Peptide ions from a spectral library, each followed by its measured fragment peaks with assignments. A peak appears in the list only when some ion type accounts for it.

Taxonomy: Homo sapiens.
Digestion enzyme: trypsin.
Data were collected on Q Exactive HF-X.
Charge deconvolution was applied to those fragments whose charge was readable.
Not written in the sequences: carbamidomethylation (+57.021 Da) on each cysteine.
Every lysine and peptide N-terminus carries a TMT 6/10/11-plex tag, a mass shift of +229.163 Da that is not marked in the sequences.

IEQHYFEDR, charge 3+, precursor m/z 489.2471
m/z = 110.071 | y = 100 | assignment = imm(H)
m/z = 120.081 | y = 5 | assignment = imm(F)
m/z = 136.076 | y = 34 | assignment = imm(Y)
m/z = 175.119 | y = 33 | assignment = y1
m/z = 230.170 | y = 21 | assignment = intact tag
m/z = 290.146 | y = 10 | assignment = y2
m/z = 343.253 | y = 9 | assignment = b1
m/z = 472.297 | y = 21 | assignment = b2
m/z = 566.256 | y = 16 | assignment = y4
m/z = 572.360 | y = 8 | assignment = a3
m/z = 709.419 | y = 5 | assignment = a4
m/z = 729.320 | y = 15 | assignment = y5
m/z = 737.414 | y = 5 | assignment = b4
Match confidence: 0.99